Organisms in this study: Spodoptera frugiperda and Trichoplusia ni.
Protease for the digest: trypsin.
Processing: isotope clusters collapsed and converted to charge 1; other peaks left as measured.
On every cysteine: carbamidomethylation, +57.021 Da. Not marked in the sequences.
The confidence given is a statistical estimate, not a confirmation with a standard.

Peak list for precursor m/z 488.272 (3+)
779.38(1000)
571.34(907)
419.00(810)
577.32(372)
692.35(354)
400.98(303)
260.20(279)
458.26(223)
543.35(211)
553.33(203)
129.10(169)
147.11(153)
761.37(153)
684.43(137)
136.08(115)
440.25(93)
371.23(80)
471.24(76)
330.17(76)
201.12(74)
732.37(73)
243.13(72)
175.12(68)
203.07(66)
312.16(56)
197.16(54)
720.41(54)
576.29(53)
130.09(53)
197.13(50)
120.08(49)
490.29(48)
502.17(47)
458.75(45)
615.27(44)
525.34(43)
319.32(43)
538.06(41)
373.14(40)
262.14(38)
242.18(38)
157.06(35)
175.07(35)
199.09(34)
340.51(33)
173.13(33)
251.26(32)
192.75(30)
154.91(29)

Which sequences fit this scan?
KIESLLSDSTELK - 99%

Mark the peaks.
y1-H2O 129.10, y1-NH3 130.09, y1 147.11, int. SL-CO 173.13, int. SD-CO 175.07, int. SL 201.12, int. SD 203.07, b2 242.18, int. IE 243.13, y2 260.20, int. IES-H2O 312.16, int. IES 330.17, b3 371.23, b4-H2O 440.25, b4 458.26, y4 490.29, a5 543.35, b5-H2O 553.33, b5 571.34, y5 577.32, b6 684.43, y6 692.35, y7-H2O 761.37, y7 779.38

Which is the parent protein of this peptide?
ATP-dependent RNA helicase (LOC113500072, A0A7E5W7A4, Trichoplusia ni), residues 435 to 447 (not unique: other genes encoding it, 1).

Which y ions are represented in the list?
y1, y2, y4, y5, y6 and y7.

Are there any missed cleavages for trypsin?
1 left uncut: after K1.